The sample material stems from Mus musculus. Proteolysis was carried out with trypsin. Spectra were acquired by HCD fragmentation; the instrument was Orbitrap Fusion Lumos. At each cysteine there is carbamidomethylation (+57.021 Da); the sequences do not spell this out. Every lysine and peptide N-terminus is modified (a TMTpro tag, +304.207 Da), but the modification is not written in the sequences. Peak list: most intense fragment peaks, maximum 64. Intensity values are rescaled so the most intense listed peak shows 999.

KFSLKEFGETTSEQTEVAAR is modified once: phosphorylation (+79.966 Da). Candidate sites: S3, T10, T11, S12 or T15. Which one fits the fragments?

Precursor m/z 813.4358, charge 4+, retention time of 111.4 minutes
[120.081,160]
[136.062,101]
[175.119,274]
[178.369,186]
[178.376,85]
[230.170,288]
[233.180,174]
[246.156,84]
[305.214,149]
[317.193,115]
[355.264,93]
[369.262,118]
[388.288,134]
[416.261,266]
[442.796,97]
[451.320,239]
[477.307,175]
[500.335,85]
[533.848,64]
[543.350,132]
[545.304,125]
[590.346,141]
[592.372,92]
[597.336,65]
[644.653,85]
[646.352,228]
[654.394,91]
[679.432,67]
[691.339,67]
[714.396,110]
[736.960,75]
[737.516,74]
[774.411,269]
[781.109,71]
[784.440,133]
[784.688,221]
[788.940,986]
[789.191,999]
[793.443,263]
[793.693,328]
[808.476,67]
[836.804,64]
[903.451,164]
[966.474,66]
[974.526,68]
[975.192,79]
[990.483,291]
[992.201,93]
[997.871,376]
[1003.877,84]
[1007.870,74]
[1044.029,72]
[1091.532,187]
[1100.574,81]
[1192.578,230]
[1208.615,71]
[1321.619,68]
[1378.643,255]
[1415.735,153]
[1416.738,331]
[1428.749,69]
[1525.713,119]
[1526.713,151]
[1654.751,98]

Result: site S3, KFS(ph)LKEFGETTSEQTEVAAR. y11 at 1192.578, y13 at 1378.643 and y14 at 1525.713 will fit S3 but will not fit T10. ion(s): y10 at 1091.532, y11 at 1192.578 and y13 at 1378.643 | fits: S3 | does not fit: T11. y9 at 990.483, y11 at 1192.578 and y13 at 1378.643 will fit S3 but will not fit S12.

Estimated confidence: 0.99
Explained peaks:
120.081  F immonium
175.119  y1
246.156  y2
305.214  intact tag
317.193  y3
369.262  b1(2+)
416.261  y4
442.796  b2(2+)
477.307  b3-98(2+)
533.848  b4-98(2+)
545.304  y5
646.352  y6
737.516  b1
774.411  y7
788.940  prec-98(4+)
789.191  prec-98(4+) isotope
903.451  y8
990.483  y9
1044.029  y16(2+)
1091.532  y10
1100.574  y17(2+)
1192.578  y11
1208.615  y19-98(2+)
1321.619  y12
1378.643  y13
1525.713  y14
1526.713  y14 isotope
1654.751  y15